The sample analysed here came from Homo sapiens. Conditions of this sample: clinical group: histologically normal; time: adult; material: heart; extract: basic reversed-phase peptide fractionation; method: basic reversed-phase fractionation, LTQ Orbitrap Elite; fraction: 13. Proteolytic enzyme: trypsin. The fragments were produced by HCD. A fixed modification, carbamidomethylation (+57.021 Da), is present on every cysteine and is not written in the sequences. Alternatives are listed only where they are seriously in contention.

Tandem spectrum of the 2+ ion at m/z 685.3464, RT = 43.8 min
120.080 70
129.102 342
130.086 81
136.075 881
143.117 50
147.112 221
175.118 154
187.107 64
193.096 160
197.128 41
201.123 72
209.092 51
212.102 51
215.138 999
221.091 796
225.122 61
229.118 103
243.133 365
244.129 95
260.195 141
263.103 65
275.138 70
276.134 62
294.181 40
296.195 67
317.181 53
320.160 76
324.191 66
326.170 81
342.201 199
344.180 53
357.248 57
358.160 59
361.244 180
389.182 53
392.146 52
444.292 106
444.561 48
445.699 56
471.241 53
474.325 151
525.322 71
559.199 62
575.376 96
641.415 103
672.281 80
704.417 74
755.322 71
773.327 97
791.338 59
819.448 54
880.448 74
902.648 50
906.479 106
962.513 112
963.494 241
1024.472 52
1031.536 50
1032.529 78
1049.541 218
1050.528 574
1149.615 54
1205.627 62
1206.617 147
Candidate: YGVSGSDQ[+0.9840]TLTIK (prob. 99%)
Elemental formula: C59H96N14O23; Calculated monoisotopic mass: 1368.6773 Da; Precursor error: +0.7 ppm; Matched intensity: 64%; Cleavages seen: 12 of 12; Protein: Titin (TTN, Q8WZ42); Location: 34012-34024; Species: Homo sapiens; Measured neutral mass: 1368.678 Da; Order not fixed by the main ion series: none
Ions assigned:
120.080 70 unknown
129.102 342 y1-H2O+
130.086 81 y1-NH3+
136.075 881 imm(Y)
143.117 50 unknown
147.112 221 y1+
175.118 154 unknown
187.107 64 internal VS
193.096 160 a2+
197.128 41 internal TL-H2O
201.123 72 unknown
209.092 51 unknown
212.102 51 unknown
215.138 999 internal TL
221.091 796 b2+
225.122 61 unknown
229.118 103 unknown
243.133 365 unknown
244.129 95 internal GVS
260.195 141 y2+
263.103 65 unknown
275.138 70 unknown
276.134 62 unknown
294.181 40 unknown
296.195 67 unknown
317.181 53 unknown
320.160 76 b3+
324.191 66 unknown
326.170 81 internal Q[+0.9840]TL-H2O
342.201 199 unknown
344.180 53 internal Q[+0.9840]TL
357.248 57 unknown
358.160 59 unknown
361.244 180 y3+
389.182 53 b4-H2O+
392.146 52 unknown
444.292 106 unknown
444.561 48 unknown
445.699 56 unknown
471.241 53 unknown
474.325 151 y4+
525.322 71 unknown
559.199 62 unknown
575.376 96 y5+
641.415 103 unknown
672.281 80 unknown
704.417 74 y6+
755.322 71 unknown
773.327 97 unknown
791.338 59 unknown
819.448 54 y7+
880.448 74 unknown
902.648 50 unknown
906.479 106 y8+
962.513 112 unknown
963.494 241 y9+
1024.472 52 unknown
1031.536 50 unknown
1032.529 78 y10-H2O+
1049.541 218 unknown
1050.528 574 y10+
1149.615 54 unknown
1205.627 62 unknown
1206.617 147 y12+